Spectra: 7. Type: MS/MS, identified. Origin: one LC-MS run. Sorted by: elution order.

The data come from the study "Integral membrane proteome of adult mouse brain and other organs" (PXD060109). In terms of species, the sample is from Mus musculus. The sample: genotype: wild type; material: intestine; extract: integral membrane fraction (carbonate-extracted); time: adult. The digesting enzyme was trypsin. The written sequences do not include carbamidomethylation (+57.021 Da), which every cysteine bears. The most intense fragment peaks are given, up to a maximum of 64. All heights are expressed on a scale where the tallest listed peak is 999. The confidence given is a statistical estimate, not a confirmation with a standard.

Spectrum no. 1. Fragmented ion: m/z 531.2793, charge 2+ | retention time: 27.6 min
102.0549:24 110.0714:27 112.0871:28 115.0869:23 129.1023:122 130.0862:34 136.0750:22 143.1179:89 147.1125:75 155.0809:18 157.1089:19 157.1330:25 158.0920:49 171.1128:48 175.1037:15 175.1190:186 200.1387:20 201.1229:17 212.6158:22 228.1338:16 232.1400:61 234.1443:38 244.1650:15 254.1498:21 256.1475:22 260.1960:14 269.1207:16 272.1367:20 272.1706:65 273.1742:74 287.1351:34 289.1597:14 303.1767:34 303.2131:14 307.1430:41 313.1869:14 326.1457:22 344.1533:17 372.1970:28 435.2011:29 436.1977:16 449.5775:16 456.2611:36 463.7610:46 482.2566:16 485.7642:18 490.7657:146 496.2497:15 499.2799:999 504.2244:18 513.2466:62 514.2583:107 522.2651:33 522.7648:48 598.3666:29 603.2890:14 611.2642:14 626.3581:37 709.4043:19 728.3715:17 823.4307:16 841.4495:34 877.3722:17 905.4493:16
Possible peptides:
1. RLLNEM(ox)NR [probable, 90%]
PTMs: oxidation on M6; Theoretical neutral mass: 1060.5448 Da; Precursor mass error: -0.7 ppm; Bonds covered: 4 of 7; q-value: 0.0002; Observed mass: 1060.544 Da
Interpreted peaks: 175.1190 y(1)+ | 289.1597 y(2)+ | 436.1977 y(3)+ | 905.4493 y(7)+ | 626.3581 b(5)+ | 157.1089 y(1)-H2O+ | 158.0920 y(1)-NH3+ | 272.1367 y(2)-NH3+ | 372.1970 y(3)-CH4SO+ | 728.3715 y(6)-CH4SO+ | 841.4495 y(7)-CH4SO+ | 598.3666 a(5)+ | 499.2799 parent-CH4SO++ | 522.2651 parent-H2O++ | 522.7648 parent-NH3++ | 102.0549 imm(E) | 112.0871 imm(R-NH3)

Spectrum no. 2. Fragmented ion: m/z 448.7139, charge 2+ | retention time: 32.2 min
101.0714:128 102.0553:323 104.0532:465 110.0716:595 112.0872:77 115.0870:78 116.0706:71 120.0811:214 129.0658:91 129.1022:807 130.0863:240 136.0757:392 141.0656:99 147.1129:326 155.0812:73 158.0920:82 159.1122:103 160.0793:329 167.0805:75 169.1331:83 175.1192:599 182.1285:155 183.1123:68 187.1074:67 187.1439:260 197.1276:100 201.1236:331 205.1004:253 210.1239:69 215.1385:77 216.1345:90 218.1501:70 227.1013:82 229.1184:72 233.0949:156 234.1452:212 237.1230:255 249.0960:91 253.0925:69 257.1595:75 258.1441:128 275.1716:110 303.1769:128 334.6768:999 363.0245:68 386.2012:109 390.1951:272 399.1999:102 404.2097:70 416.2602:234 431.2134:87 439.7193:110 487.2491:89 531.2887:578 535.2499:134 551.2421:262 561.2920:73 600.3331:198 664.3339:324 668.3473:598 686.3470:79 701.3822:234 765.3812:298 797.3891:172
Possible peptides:
1. MTIM(ox)EQK [secure, 99%]
PTMs: oxidation on M4; Theoretical neutral mass: 895.4143 Da; Precursor mass error: -1.2 ppm; Bonds covered: 5 of 6; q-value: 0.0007; Observed mass: 895.413 Da
Interpreted peaks: 147.1129 y(1)+ | 275.1716 y(2)+ | 404.2097 y(3)+ | 664.3339 y(5)+ | 765.3812 y(6)+ | 233.0949 b(2)+ | 129.1022 y(1)-H2O+ | 130.0863 y(1)-NH3+ | 257.1595 y(2)-H2O+ | 258.1441 y(2)-NH3+ | 386.2012 y(3)-H2O+ | 487.2491 y(4)-CH4SO+ | 600.3331 y(5)-CH4SO+ | 701.3822 y(6)-CH4SO+ | 205.1004 a(2)+ | 101.0714 imm(Q) | 102.0553 imm(E) | 104.0532 imm(M)

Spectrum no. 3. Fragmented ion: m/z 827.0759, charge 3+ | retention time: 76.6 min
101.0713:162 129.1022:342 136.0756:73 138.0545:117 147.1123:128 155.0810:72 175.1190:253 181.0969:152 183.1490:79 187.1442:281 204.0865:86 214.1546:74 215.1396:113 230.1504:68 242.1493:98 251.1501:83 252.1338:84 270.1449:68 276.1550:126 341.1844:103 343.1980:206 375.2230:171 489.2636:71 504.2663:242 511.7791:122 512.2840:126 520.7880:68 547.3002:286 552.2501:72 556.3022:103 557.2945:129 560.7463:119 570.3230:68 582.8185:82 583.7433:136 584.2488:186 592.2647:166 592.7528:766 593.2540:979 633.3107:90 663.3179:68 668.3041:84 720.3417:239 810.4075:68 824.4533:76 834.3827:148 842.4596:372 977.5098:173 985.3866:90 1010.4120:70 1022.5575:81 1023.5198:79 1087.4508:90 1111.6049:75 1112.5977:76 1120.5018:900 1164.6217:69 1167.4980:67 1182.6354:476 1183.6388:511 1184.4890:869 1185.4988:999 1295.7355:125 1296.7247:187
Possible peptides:
1. KTPIETTAPTAAIPGTNM(ox)YNTDR [probable, 90%]
PTMs: oxidation on M18; Theoretical neutral mass: 2478.2061 Da; Precursor mass error: -0.1 ppm; Bonds covered: 9 of 22; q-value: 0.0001; Observed mass: 2478.206 Da
Interpreted peaks: 175.1190 y(1)+ | 668.3041 y(5)+ | 1087.4508 y(9)+ | 1184.4890 y(10)+ | 592.7528 y(10)++ | 720.3417 y(13)++ | 230.1504 b(2)+ | 842.4596 b(8)+ | 520.7880 b(10)++ | 1111.6049 b(11)+ | 556.3022 b(11)++ | 1182.6354 b(12)+ | 1295.7355 b(13)+ | 1120.5018 y(10)-CH4SO+ | 583.7433 y(10)-H2O++ | 584.2488 y(10)-NH3++ | 824.4533 b(8)-H2O+ | 1022.5575 b(10)-H2O+ | 1023.5198 b(10)-NH3+ | 511.7791 b(10)-H2O++ | 547.3002 b(11)-H2O++ | 1164.6217 b(12)-H2O+ | 582.8185 b(12)-H2O++ | 252.1338 internal TAP-H2O | 270.1449 internal TAP | 341.1844 internal APTA | 136.0756 imm(Y) | 512.2840 b(10)-H2O++ iso1 | 593.2540 y(10)++ iso1 | 1183.6388 b(12)+ iso1 | 1185.4988 y(10)+ iso1

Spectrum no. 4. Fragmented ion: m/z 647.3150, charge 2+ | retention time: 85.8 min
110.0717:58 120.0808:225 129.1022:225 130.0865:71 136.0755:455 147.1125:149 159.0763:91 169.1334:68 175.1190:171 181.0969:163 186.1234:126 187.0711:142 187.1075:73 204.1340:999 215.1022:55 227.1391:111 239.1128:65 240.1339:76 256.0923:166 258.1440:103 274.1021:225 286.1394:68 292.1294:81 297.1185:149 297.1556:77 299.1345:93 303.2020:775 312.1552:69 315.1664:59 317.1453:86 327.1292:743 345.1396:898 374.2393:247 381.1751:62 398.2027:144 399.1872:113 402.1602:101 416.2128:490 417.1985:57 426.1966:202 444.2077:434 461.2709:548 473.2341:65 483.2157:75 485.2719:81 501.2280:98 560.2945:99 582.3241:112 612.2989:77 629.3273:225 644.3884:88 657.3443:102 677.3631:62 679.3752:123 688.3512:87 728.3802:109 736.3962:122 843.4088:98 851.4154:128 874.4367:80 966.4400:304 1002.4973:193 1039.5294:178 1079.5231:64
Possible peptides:
1. YQQDDWVLAR [probable, 90%]
PTMs: none; Theoretical neutral mass: 1292.6149 Da; Precursor mass error: +0.4 ppm; Bonds covered: 4 of 9; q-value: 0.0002; Observed mass: 1292.615 Da
Interpreted peaks: 175.1190 y(1)+ | 644.3884 y(5)+ | 874.4367 y(7)+ | 1002.4973 y(8)+ | 292.1294 b(2)+ | 136.0755 imm(Y)

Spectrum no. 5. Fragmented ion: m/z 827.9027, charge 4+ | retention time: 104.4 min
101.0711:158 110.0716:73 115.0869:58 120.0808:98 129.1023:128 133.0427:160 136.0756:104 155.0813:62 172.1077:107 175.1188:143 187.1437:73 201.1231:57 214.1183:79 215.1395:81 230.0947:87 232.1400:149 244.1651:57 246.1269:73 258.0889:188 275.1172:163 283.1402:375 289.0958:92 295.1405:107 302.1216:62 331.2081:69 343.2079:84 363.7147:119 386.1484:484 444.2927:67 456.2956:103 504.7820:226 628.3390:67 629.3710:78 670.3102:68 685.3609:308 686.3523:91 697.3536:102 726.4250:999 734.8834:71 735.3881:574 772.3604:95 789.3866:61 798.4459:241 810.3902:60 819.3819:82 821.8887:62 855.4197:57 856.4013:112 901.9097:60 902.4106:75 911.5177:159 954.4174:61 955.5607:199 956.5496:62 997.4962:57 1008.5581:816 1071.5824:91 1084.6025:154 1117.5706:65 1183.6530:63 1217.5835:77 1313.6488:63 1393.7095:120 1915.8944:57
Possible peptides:
1. VNEDTM(ox)ELIRGPDGVCIPCQPGQPGQLVGR [probable, 90%]
PTMs: oxidation on M6; Theoretical neutral mass: 3307.5748 Da; Precursor mass error: +2.1 ppm; Bonds covered: 13 of 29; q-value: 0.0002; Observed mass: 3307.582 Da
Interpreted peaks: 175.1188 y(1)+ | 232.1400 y(2)+ | 331.2081 y(3)+ | 444.2927 y(4)+ | 629.3710 y(6)+ | 726.4250 y(7)+ | 363.7147 y(7)++ | 1008.5581 y(10)+ | 504.7820 y(10)++ | 1393.7095 y(13)+ | 697.3536 y(13)++ | 214.1183 b(2)+ | 1217.5835 b(10)+ | 772.3604 b(14)++ | 821.8887 b(15)++ | 901.9097 b(16)++ | 1915.8944 b(17)+ | 283.1402 internal QPG | 386.1484 internal PCQ | 101.0711 imm(Q) | 133.0427 imm(C(cam)) | 902.4106 b(16)++ iso1

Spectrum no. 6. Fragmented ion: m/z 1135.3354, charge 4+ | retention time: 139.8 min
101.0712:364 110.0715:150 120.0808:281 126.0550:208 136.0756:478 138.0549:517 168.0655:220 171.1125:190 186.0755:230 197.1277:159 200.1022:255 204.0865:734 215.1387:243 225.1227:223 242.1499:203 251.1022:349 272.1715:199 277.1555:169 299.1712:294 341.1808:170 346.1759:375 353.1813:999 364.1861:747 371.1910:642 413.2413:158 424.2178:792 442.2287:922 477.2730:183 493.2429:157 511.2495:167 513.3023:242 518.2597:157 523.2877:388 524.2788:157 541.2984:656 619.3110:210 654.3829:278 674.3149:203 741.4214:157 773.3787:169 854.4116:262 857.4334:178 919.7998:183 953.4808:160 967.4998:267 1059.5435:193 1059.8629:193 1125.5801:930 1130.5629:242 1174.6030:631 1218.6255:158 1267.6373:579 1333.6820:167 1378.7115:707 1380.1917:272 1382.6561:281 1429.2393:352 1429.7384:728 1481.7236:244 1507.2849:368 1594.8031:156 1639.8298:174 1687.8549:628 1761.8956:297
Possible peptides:
1. ELQAVLSYIFPTYGVTPSHTAFSLHALLVDHYIQGAYYPR [probable, 90%]
PTMs: none; Theoretical neutral mass: 4537.3111 Da; Precursor mass error: +0.3 ppm; Bonds covered: 19 of 39; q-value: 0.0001; Observed mass: 4537.312 Da
Interpreted peaks: 272.1715 y(2)+ | 854.4116 y(7)+ | 967.4998 y(8)+ | 1130.5629 y(9)+ | 1267.6373 y(10)+ | 1382.6561 y(11)+ | 1481.7236 y(12)+ | 1594.8031 y(13)+ | 1378.7115 y(24)++ | 1429.2393 y(25)++ | 1507.2849 y(27)++ | 1059.5435 y(28)+++ | 1687.8549 y(30)++ | 1125.5801 y(30)+++ | 1174.6030 y(31)+++ | 371.1910 b(3)+ | 442.2287 b(4)+ | 541.2984 b(5)+ | 654.3829 b(6)+ | 741.4214 b(7)+ | 1761.8956 y(15)-NH3+ | 225.1227 b(2)-H2O+ | 353.1813 b(3)-H2O+ | 424.2178 b(4)-H2O+ | 523.2877 b(5)-H2O+ | 524.2788 b(5)-NH3+ | 215.1387 a(2)+ | 513.3023 a(5)+ | 171.1125 internal AV | 200.1022 internal QA | 242.1499 internal LQ | 251.1022 internal SY | 277.1555 internal YI | 299.1712 internal QAV | 346.1759 internal FPT | 364.1861 internal LSY | 477.2730 internal LSYI | 518.2597 internal PTYGV | 619.3110 internal PTYGVT | 101.0712 imm(Q) | 110.0715 imm(H) | 120.0808 imm(F) | 136.0756 imm(Y) | 1429.7384 y(25)++ iso1

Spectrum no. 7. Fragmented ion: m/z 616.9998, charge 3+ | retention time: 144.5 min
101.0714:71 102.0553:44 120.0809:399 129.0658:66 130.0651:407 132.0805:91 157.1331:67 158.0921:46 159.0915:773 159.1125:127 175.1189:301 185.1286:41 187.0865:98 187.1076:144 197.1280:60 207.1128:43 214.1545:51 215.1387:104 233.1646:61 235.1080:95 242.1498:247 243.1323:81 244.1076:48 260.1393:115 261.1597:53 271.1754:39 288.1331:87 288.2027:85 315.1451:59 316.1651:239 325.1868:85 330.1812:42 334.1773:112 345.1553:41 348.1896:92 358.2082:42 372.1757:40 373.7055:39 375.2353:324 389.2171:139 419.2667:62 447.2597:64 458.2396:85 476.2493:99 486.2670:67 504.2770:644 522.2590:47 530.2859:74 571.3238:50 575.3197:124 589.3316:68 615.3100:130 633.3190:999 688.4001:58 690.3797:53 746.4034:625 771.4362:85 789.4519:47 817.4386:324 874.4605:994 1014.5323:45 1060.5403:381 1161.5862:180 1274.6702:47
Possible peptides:
1. VSFLQITWGALEESLR [secure, 99%]
PTMs: none; Theoretical neutral mass: 1847.9781 Da; Precursor mass error: -0.3 ppm; Bonds covered: 14 of 15; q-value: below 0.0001; Observed mass: 1847.978 Da
Interpreted peaks: 175.1189 y(1)+ | 288.2027 y(2)+ | 375.2353 y(3)+ | 504.2770 y(4)+ | 633.3190 y(5)+ | 746.4034 y(6)+ | 373.7055 y(6)++ | 817.4386 y(7)+ | 874.4605 y(8)+ | 1060.5403 y(9)+ | 1161.5862 y(10)+ | 1274.6702 y(11)+ | 187.1076 b(2)+ | 334.1773 b(3)+ | 447.2597 b(4)+ | 575.3197 b(5)+ | 688.4001 b(6)+ | 789.4519 b(7)+ | 158.0921 y(1)-NH3+ | 271.1754 y(2)-NH3+ | 358.2082 y(3)-NH3+ | 486.2670 y(4)-H2O+ | 615.3100 y(5)-H2O+ | 522.2590 y(9)-NH3++ | 316.1651 b(3)-H2O+ | 771.4362 b(7)-H2O+ | 1014.5323 b(9)-H2O+ | 159.1125 a(2)+ | 419.2667 a(4)+ | 129.0658 internal GA | 157.1331 internal AL-CO | 185.1286 internal AL | 197.1280 internal IT-H2O | 207.1128 internal SF-CO | 214.1545 internal LQ-CO | 215.1387 internal IT | 233.1646 internal FL-CO | 235.1080 internal SF | 242.1498 internal LQ | 243.1323 internal LE | 244.1076 internal WG | 260.1393 internal TW-CO | 261.1597 internal FL | 288.1331 internal TW | 315.1451 internal WGA | 330.1812 internal SFL-H2O | 345.1553 internal TWG | 348.1896 internal SFL | 372.1757 internal LEE | 389.2171 internal FLQ | 458.2396 internal ITWG | 476.2493 internal SFLQ | 101.0714 imm(Q) | 102.0553 imm(E) | 120.0809 imm(F) | 159.0915 imm(W)